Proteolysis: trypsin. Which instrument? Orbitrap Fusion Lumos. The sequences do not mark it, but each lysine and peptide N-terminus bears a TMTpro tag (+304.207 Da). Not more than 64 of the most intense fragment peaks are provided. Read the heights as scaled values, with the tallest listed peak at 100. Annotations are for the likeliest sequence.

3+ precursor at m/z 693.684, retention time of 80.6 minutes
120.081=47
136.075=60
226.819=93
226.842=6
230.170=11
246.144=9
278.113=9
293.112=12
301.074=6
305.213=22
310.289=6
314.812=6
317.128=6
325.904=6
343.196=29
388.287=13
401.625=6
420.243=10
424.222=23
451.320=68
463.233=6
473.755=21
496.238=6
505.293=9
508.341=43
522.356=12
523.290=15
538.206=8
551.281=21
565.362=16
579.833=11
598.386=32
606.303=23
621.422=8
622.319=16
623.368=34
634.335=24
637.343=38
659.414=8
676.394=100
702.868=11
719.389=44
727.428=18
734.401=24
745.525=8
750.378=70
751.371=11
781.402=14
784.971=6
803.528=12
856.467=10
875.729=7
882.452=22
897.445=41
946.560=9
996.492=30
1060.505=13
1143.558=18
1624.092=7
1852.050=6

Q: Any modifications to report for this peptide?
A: No modification to report.

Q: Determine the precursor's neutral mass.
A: (m/z − 1.00728) × 3 = 2078.030 Da.

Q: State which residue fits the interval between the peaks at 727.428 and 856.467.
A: Spacing 129.039 -> glutamate (E), residue mass 129.043.

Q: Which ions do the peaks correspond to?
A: 750.378: b4; 451.320: y1; 136.075: Imm-Y; 120.081: Imm-F; 897.445: b5; 598.386: y2; 305.213: tag ion; 551.281: b2; 727.428: y3; 622.319: b3; 523.290: a2; 1060.505: b6; 856.467: y4

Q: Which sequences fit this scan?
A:
1) MDAQFYYEEFK (confidence 0.99)